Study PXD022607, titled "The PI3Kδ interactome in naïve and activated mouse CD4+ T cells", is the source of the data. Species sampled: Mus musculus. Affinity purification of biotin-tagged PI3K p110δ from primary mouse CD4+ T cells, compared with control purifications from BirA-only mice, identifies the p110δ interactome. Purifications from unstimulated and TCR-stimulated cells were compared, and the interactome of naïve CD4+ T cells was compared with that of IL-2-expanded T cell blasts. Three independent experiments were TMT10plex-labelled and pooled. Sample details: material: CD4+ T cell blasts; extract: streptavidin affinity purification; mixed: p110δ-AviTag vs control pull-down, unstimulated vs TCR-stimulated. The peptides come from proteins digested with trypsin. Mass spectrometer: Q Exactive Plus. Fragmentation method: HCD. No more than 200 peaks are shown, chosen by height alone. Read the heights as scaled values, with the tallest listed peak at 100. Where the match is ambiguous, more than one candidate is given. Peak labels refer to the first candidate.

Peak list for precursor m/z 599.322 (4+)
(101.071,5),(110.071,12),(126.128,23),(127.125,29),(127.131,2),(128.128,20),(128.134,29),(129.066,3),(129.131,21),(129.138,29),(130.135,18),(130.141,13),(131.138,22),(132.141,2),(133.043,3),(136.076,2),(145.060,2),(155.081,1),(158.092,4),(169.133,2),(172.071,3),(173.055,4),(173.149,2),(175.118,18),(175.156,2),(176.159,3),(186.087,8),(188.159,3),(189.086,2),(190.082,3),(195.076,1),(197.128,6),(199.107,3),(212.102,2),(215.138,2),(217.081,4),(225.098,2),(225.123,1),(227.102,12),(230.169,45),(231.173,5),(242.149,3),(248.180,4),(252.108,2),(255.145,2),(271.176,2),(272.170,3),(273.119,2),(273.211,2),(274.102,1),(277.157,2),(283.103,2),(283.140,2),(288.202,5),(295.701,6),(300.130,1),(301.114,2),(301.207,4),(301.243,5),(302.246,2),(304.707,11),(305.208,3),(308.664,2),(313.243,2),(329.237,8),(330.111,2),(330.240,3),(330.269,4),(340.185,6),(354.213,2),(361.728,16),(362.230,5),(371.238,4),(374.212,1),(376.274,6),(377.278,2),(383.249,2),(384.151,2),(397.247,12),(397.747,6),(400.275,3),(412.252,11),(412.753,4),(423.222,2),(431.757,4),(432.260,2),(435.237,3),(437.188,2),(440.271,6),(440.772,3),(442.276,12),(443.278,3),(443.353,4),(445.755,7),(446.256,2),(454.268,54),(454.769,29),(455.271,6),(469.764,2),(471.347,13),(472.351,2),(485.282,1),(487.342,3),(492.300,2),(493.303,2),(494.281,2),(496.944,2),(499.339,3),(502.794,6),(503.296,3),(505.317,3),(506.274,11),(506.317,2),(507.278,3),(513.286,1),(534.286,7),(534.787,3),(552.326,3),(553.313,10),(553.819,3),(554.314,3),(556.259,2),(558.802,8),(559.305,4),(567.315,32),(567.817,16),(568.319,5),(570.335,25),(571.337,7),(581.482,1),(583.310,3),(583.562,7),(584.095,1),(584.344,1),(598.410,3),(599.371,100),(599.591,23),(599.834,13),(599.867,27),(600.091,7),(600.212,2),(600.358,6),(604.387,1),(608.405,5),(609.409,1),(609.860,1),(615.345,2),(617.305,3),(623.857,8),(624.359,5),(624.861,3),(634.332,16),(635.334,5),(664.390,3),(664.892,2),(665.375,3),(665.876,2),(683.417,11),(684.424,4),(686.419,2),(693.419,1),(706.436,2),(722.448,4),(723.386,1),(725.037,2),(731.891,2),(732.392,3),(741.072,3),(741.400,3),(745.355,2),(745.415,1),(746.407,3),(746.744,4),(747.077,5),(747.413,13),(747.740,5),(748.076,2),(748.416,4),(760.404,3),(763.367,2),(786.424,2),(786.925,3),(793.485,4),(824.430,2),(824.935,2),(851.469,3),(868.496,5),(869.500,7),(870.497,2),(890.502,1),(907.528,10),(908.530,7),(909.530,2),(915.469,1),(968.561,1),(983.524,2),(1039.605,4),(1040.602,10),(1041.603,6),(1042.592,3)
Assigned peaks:
y1 +R	175.118
y2 +L	288.202
y3 +M[+15.9949]	435.237
y4 +A	506.274
y5 +Q	634.332
y6 +I	747.413
y6²⁺	374.212
b2 +K[+229.1629]I	471.347
b3 +H	608.405
b3²⁺	304.707
b4 +N	722.448
b4²⁺	361.728
b5 +A	793.485
b5²⁺	397.247
b6 +N	907.528
b6²⁺	454.268
b7²⁺ +P	502.794
b8²⁺ +E	567.315
b9²⁺ +L	623.857
b11²⁺ +TD	731.891
b12²⁺ +G	760.404
b13²⁺ +Q	824.430
y1-NH3	158.092
y2-NH3	271.176
y3-CH4SO	371.238
y4-CH4SO	442.276
y5-CH4SO	570.335
y5-NH3	617.305
y6-CH4SO	683.417
y8-CH4SO	868.496
y8-NH3	915.469
y9-CH4SO	983.524
b3-H2O²⁺	295.701
b6-NH3	890.502
b6-NH3²⁺	445.755
b7-NH3²⁺	494.281
b8-NH3²⁺	558.802
b9-NH3²⁺	615.345
b10-H2O²⁺	665.375
b11-NH3²⁺	723.386
a1	330.269
a2	443.353
internal DG-CO	145.060
internal DG	173.055
internal NA	186.087
internal TD-CO	189.086
internal LT-H2O	197.128
internal PE-CO	199.107
internal NP	212.102
internal LT	215.138
internal TD	217.081
internal PE	227.102
internal QI	242.149
internal HN	252.108
internal TDG	274.102
internal ANP	283.140
internal NAN	300.130
internal DGQ	301.114
internal PEL	340.185
internal HNAN	437.188
internal PELTD	556.259
immonium Q	101.071
immonium H	110.071
cleaved tag	230.169
reporter ion	126.128
reporter ion	127.125
reporter ion	127.131
reporter ion	128.128
reporter ion	128.134
reporter ion	129.131
reporter ion	129.138
reporter ion	130.135
reporter ion	130.141
reporter ion	131.138
reporter ion isotope	132.141
cleaved tag isotope	231.173
b3²⁺ isotope	305.208
b4²⁺ isotope	362.230
b5²⁺ isotope	397.747
y4-CH4SO isotope	443.278
b6-NH3²⁺ isotope	446.256
b6²⁺ isotope	454.769
b6²⁺ 2nd isotope	455.271
b2 isotope	472.351
b7²⁺ isotope	503.296
y4 isotope	507.278
b8-NH3²⁺ isotope	559.305
b8²⁺ isotope	567.817
b8²⁺ 2nd isotope	568.319
y5-CH4SO isotope	571.337
b3 isotope	609.409
b9²⁺ isotope	624.359
b9²⁺ 2nd isotope	624.861
y5 isotope	635.334
b10-H2O²⁺ isotope	665.876
y6-CH4SO isotope	684.424
b11²⁺ isotope	732.392
y6 isotope	748.416
b13²⁺ isotope	824.935
b6 isotope	908.530
b6 2nd isotope	909.530
Best candidate: K[+229.1629]IHNANPELTDGQIQAM[+15.9949]LR 75%; or [+229.1629]-KIHNANPELTDGQIQAM[+15.9949]LR 25%
The site of the modification is ambiguous.
Protein: Acetyl-CoA carboxylase 1 (Acaca, Q5SWU9)
Location: 2230-2248